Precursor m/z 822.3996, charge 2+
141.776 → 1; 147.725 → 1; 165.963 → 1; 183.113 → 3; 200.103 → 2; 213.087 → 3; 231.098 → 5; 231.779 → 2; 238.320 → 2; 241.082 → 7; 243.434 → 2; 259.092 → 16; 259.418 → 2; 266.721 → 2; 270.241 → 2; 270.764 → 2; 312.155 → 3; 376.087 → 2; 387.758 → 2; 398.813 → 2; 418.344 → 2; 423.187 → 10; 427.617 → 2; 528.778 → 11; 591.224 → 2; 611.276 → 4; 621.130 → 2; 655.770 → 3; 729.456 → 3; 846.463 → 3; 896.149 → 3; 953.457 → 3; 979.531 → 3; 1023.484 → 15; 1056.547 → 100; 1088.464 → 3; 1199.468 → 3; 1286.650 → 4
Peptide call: EEVTEPGGAGEAALWK
Est. probability: 60%
Fragment matches: a2 231.098 | b2-H2O 241.082 | b2 259.092 | y11++ 528.778 | y11 1056.547 | y13 1286.650

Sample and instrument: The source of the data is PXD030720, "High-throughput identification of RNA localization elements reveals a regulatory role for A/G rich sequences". The origin of the sample is Mus musculus. Sample conditions: material: RNA pull-down eluate from differentiated neuronal cell lysate; extract: desthiobiotinylated RNA affinity purification. The peptides result from digestion with trypsin. The peptides were measured on Q Exactive HF. Fragments with a clear isotope pattern were recalculated as singly charged ions.